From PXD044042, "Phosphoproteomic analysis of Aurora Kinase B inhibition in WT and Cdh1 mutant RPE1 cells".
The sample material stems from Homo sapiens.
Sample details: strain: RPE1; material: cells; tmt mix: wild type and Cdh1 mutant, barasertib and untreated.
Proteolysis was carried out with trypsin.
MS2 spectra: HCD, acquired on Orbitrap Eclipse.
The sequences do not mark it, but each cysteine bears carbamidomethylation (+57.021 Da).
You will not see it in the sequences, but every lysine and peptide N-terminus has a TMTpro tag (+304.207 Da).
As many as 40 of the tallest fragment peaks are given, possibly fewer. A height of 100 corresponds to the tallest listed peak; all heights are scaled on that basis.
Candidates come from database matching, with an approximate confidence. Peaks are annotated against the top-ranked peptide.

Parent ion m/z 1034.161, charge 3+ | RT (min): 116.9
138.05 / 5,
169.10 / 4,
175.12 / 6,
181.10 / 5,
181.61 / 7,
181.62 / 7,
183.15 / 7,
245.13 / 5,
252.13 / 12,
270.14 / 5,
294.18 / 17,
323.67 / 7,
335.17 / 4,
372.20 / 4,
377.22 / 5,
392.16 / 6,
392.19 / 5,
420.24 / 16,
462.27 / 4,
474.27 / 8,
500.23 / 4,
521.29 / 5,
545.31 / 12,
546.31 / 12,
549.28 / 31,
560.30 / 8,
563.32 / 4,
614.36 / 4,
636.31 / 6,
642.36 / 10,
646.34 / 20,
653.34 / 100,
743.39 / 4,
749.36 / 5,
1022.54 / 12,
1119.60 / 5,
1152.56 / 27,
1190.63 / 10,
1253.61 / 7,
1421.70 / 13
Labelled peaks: 169.10 int. PA; 175.12 y1; 245.13 int. PF; 252.13 int. PAT-18; 270.14 int. PAT; 392.16 int. PLT[Phospho]; 392.19 y3-17; 420.24 b1; 500.23 int. PSSLD; 521.29 a2; 549.28 b2; 636.31 y5-17; 646.34 b3; 653.34 y5; 743.39 b4; 1022.54 b7-98; 1119.60 b8-98; 1152.56 y10; 1190.63 b9-98; 1253.61 y11; 1421.70 y13
Possible identities: {"DEPPPLS[Phospho]PAPLT[Phospho]PATPSSLDPFFSR": "near certain"}
Mods: phosphorylation on S7 and phosphorylation on T12
Molecular formula: C129[13C]7H209N29[15N]2O47P2
Intensity explained: 69%
Bonds covered: 9 of 24
From protein: E3 ubiquitin-protein ligase HUWE1 (HUWE1, Q7Z6Z7)
Organism: Homo sapiens